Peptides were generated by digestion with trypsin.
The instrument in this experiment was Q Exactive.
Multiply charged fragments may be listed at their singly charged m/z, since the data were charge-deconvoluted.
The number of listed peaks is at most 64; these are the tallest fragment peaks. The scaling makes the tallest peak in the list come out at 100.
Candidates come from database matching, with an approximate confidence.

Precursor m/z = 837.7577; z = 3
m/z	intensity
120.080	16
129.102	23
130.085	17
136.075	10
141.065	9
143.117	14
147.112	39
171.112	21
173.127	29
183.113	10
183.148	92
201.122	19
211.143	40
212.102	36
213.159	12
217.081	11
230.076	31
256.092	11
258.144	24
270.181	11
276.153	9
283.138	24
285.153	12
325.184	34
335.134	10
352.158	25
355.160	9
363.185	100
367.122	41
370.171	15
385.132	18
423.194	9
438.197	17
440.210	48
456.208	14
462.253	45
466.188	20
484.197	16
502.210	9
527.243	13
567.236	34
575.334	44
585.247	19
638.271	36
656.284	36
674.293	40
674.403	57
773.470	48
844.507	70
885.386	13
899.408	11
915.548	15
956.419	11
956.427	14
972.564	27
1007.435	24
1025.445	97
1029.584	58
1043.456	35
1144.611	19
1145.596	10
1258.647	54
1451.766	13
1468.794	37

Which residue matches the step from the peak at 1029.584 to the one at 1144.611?
That is a gap of 115.027, so it matches aspartate (D) (residue mass 115.027).

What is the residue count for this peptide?
Length: 26 residues.

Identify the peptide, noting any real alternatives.
EN(+0.98)GTVTAPNASPINDGGAAVVLVSEK (0.95)

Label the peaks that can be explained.
363.185 = y3+ | 1025.445 = b11-H2O+ | 183.148 = int PI-CO | 844.507 = y8+ | 1029.584 = y11+ | 674.403 = y6+ | 1258.647 = y13+ | 440.210 = int PIND | 773.470 = y7+ | 462.253 = y4+ | 575.334 = y5+ | 674.293 = b7+ | 211.143 = int PI | 147.112 = y1+ | 1468.794 = y15+ | 212.102 = int PN | 656.284 = b7-H2O+ | 1043.456 = b11+ | 325.184 = int PIN | 230.076 = int ND | 173.127 = int TV-CO | 972.564 = y10+ | 283.138 = int APN | 258.144 = y2-H2O+ | 129.102 = y1-H2O+ | 171.112 = int AV | 201.122 = int TV | 585.247 = b6-H2O+ | 1144.611 = y12+ | 385.132 = b4-H2O+ | 130.085 = y1-NH3+ | 484.197 = b5-H2O+ | 915.548 = y9+ | 370.171 = int PNAS | 143.117 = int AV-CO | 956.427 = b10+ | 1451.766 = y15-NH3+ | 885.386 = b9+ | 213.159 = int VL | 270.181 = int AVV | 217.081 = a2+ | 183.113 = int TV-H2O | 502.210 = b5+ | 276.153 = y2+

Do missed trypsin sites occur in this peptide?
It has none.

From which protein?
Acetyl-CoA acetyltransferase (DASC09_027430, A0AAV5QKM4, Saccharomycopsis crataegensis), residues 241 to 266.